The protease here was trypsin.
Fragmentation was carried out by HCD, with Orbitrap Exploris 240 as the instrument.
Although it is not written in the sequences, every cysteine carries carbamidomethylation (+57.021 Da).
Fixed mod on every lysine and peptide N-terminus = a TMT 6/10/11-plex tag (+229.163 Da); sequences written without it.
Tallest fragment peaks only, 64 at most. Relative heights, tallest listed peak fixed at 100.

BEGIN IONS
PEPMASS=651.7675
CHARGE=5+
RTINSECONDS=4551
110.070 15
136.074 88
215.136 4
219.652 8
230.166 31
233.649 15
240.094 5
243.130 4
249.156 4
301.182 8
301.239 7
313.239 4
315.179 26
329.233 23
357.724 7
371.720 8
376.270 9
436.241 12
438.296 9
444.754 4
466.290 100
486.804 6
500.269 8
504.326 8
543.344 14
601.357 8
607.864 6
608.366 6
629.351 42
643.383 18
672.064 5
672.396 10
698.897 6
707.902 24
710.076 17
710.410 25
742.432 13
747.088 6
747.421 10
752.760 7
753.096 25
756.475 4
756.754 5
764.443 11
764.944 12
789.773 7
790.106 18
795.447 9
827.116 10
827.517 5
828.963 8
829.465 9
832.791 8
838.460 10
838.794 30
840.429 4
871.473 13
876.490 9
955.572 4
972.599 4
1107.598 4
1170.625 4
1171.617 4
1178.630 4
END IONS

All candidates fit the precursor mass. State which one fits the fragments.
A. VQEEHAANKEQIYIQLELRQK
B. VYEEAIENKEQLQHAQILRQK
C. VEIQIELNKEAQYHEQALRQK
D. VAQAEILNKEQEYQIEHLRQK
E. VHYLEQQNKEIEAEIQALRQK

Which one? E, VHYLEQQNKEIEAEIQALRQK. Ion types: b and y; matched: 4 for A, 4 for B, 5 for C, 3 for D and 25 for E.

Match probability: 99%
Fragment annotation: Imm-H = 110.070 | Imm-Y = 136.074 | internal LE-CO = 215.136 | tag ion = 230.166 | b2^2+ = 233.649 | internal LE = 243.130 | a1 = 301.239 | b3^2+ = 315.179 | b1 = 329.233 | b4^2+ = 371.720 | y1 = 376.270 | b5^2+ = 436.241 | a2 = 438.296 | b2 = 466.290 | y6^2+ = 486.804 | b6^2+ = 500.269 | y2 = 504.326 | y7^2+ = 543.344 | a3 = 601.357 | y8^2+ = 607.864 | y8^2+ M+1 = 608.366 | b3 = 629.351 | y9^2+ = 643.383 | y13^3+ = 672.064 | y13^3+ M+1 = 672.396 | y10-H2O^2+ = 698.897 | y10^2+ = 707.902 | y14^3+ = 710.076 | y14^3+ M+1 = 710.410 | b4 = 742.432 | y15^3+ = 752.760 | y4-NH3 = 756.475 | y11^2+ = 764.443 | y11^2+ M+1 = 764.944 | y16^3+ = 795.447 | y5-NH3 = 827.517 | y12^2+ = 828.963 | y12^2+ M+1 = 829.465 | y17^3+ = 838.460 | b5 = 871.473 | y6-NH3 = 955.572 | y6 = 972.599